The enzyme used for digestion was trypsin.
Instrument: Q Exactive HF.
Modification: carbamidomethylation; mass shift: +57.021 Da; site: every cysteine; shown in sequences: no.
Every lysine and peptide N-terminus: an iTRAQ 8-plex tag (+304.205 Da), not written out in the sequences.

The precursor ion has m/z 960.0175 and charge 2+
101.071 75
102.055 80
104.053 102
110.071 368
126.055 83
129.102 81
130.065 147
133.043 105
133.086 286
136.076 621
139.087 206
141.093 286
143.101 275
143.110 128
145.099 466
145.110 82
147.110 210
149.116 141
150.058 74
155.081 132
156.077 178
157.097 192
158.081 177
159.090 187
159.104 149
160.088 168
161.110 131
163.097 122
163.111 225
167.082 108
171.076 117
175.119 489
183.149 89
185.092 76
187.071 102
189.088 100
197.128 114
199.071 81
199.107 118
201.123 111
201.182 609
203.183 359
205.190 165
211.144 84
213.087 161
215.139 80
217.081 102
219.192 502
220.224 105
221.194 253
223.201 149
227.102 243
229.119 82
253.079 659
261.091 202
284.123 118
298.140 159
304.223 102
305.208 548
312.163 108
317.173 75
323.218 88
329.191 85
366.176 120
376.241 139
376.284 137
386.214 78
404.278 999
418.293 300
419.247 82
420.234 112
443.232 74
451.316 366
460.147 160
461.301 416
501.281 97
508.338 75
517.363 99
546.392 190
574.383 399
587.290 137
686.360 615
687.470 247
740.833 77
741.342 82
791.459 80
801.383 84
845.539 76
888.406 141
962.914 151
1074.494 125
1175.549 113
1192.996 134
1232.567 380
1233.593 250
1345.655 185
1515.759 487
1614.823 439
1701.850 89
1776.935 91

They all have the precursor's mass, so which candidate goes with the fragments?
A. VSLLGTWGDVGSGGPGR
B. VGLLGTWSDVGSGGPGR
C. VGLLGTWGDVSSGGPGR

VGLLGTWSDVGSGGPGR, candidate B.

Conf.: near certain, 99%
Peak labels:
immonium W 159.090
y1 175.119
y3-NH3 312.163
y3 329.191
a1 376.284
y4 386.214
b1 404.278
y5 443.232
b2 461.301
a3 546.392
b3 574.383
y7 587.290
y8 686.360
b4 687.470
y9 801.383
b6 845.539
y10 888.406
y11 1074.494
y12 1175.549
y13 1232.567
y14 1345.655
y16 1515.759